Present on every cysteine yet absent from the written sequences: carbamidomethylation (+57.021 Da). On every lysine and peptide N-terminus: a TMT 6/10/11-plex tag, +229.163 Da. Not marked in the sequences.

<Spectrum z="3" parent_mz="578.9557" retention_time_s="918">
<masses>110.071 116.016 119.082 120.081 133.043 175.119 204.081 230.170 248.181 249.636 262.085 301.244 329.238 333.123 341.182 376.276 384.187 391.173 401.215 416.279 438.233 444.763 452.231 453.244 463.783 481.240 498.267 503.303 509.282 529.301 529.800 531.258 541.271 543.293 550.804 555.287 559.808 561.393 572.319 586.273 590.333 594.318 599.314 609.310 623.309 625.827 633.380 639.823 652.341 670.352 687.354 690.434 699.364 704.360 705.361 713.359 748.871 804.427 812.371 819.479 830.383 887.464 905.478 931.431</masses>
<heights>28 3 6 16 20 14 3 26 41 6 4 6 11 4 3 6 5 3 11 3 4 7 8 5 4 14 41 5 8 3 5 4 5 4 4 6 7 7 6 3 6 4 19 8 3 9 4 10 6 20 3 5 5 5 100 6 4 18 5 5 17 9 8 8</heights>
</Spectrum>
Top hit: VSSSDVTCATPPER, 99%
Chemical formula: C68[13C]4H120N19[15N]O27S | Mass error: -0.2 ppm | Explained intensity: 60% | Bonds covered: 11 of 13 | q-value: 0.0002 | From protein: Reticulon-4 receptor-like 2 (RTN4RL2, Q86UN3) | Protein positions: 281-294 | Order taken from the database: P12-E13
Fragment matches:
y1 175.119
y3 401.215
y4 498.267
y4²⁺ 249.636
y5 599.314
y6 670.352
y7 830.383
y8 931.431
b1 329.238
b3 503.303
b4 590.333
b5 705.361
b6 804.427
b7 905.478
y3-NH3 384.187
y4-NH3 481.240
y6-H2O 652.341
y7-H2O 812.371
b4-H2O 572.319
b5-H2O 687.354
b7-H2O 887.464
a1 301.244
internal TC 262.085
internal TCA 333.123
immonium C(cam) 133.043
cleaved tag 230.170

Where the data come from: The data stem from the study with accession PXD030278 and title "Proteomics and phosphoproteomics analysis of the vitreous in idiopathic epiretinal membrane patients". This one is from Homo sapiens. The sample: material: vitreous humor. Cleavage enzyme: trypsin. Spectra were acquired by HCD fragmentation; the instrument was Orbitrap Exploris 480.